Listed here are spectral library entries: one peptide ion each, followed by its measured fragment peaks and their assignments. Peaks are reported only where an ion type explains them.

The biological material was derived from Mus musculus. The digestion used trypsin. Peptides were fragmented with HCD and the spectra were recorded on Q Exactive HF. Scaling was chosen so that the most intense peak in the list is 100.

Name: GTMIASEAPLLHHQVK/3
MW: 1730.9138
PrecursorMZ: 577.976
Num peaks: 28
129.1016 32 y1-H2O
130.0856 17 y1-NH3
131.0815 29 a2
141.0654 26 b2-H2O
147.1123 31 y1
159.0760 40 b2
246.1798 12 y2
262.1201 5 a3
270.1068 41 int(ASE-H2O)
272.1049 100 b3-H2O
288.1177 51 int(ASE)
290.1161 26 b3
357.2104 6 y3-NH3
359.1540 17 int(ASEA)
374.2377 12 y3
486.2904 50 y8^2
511.2957 44 y4
521.8117 21 y9^2
598.3404 6 int(PLLHH)
629.8456 20 y11^2
648.3535 49 y5
665.3665 34 y12^2
726.3977 15 int(PLLHHQ)
761.4451 23 y6
874.5257 12 y7
971.5729 89 y8
1042.6008 14 y9
1258.6766 10 y11
P(correct): 99%

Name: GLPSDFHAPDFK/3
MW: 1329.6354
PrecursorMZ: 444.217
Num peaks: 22
120.0805 73 Imm-F
129.1018 69 y1-H2O
130.0860 43 y1-NH3
143.1174 100 a2
147.1123 59 y1
171.1117 14 b2
276.1692 4 y2-H2O
282.1064 5 int(PSD-H2O)
294.1800 61 y2
300.1178 22 int(PSD)
356.1665 6 int(FHA)
360.1534 4 int(PDF)
400.1581 4 int(DFH)
421.1785 4 int(HAPD)
447.1843 5 int(PSDF)
487.1907 10 int(SDFH)
506.2599 24 y4
532.2383 10 y9^2
577.2929 13 y5
584.2446 12 int(PSDFH)
655.2803 12 int(PSDFHA)
714.3527 5 y6
P(correct): 99%

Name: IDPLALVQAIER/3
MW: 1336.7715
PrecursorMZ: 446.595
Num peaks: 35
157.1330 21 int(LA-CO)
158.0910 10 y1-NH3
175.1180 81 y1
183.1483 72 int(PL-CO)
185.1275 21 int(LA)
200.1015 6 int(QA)
201.1227 28 a2
211.1434 55 int(PL)
213.0857 5 int(DP)
228.1333 6 int(VQ)
229.1173 19 b2
243.1329 5 int(IE)
282.1793 94 int(PLA)
286.1488 4 y2-H2O
287.1331 14 y2-NH3
299.6663 17 y5-H2O^2
300.1629 5 y5-NH3^2
304.1606 35 y2
308.1563 4 b3-H2O
326.1693 26 b3
395.2636 43 int(PLAL)
397.2048 33 int(DPLA)
417.2427 51 y3
439.2504 5 b4
488.2798 100 y4
494.3291 11 int(PLALV)
510.2905 52 b5
598.3256 16 y5-H2O
599.3126 51 y5-NH3
616.3380 84 y5
623.3743 31 b6
715.4050 30 y6
828.4888 16 y7
899.5278 34 y8
1012.6111 9 y9
P(correct): 99%

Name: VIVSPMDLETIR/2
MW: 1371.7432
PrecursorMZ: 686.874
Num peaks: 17
158.0917 4 y1-NH3
159.1119 7 int(VS-CO)
175.1183 32 y1
185.1641 100 a2
187.1069 16 int(VS)
213.1588 79 b2
215.1381 4 int(TI)
312.2262 10 b3
389.2481 7 y3
487.7497 23 y8^2
518.2874 4 y4
631.3762 24 y5
746.4055 14 y6
877.4384 11 y7
974.4950 57 y8
1061.5245 49 y9
1160.5928 51 y10
P(correct): 99%